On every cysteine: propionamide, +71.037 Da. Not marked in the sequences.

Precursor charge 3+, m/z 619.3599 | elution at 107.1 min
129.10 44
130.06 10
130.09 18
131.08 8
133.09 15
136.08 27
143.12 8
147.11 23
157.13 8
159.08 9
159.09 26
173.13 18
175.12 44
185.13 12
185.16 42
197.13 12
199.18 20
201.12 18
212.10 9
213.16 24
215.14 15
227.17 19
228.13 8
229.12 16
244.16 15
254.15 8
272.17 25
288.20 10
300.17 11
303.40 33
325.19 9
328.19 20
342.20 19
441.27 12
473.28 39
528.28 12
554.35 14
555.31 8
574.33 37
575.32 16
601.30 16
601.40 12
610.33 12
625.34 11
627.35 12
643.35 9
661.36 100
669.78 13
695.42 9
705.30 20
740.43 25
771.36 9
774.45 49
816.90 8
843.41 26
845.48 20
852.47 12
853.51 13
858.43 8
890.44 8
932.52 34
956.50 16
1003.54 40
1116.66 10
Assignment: VLDLLWIASALSTGQIR (99%)
Mods: none
Formula: C85H142N22O24
Error: +0.6 ppm
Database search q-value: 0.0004
Protein match: CMP-N-acetylneuraminate-beta-galactosamide-alpha-2,3-sialyltransferase 2 (ST3GAL2, Q16842)
Taxon: Homo sapiens
Peak assignments:
ion	m/z
y(6)	661.36
y(7)	774.45
y(1)	175.12
a(2)	185.16
y(10)	1003.54
y(4)	473.28
y(5)	574.33
y(9)	932.52
W immonium	159.09
b(6)	740.43
b(2)	213.16
b(3)	328.19
int LL-CO	199.18
y(8)	845.48
int LDL	342.20
int LL	227.17
int LS-CO	173.13
int LS	201.12
int LD	229.12
b(5)	554.35
b(7)	853.51
int IA	185.13
b(4)	441.27
int DLLW	528.28
int LW	300.17
y(2)	288.20
y(11)	1116.66
y(6)-H2O	643.35
int AS	159.08
int IA-CO	157.13
int AS-CO	131.08

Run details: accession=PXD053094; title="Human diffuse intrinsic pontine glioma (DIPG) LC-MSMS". Biological source: Homo sapiens. Experimental condition: material: anti-Flag immunoprecipitate from whole-cell lysate; extract: Flag affinity pull-down, SDS-PAGE gel bands. Protease used: trypsin. Measured on Q Exactive HF (HCD).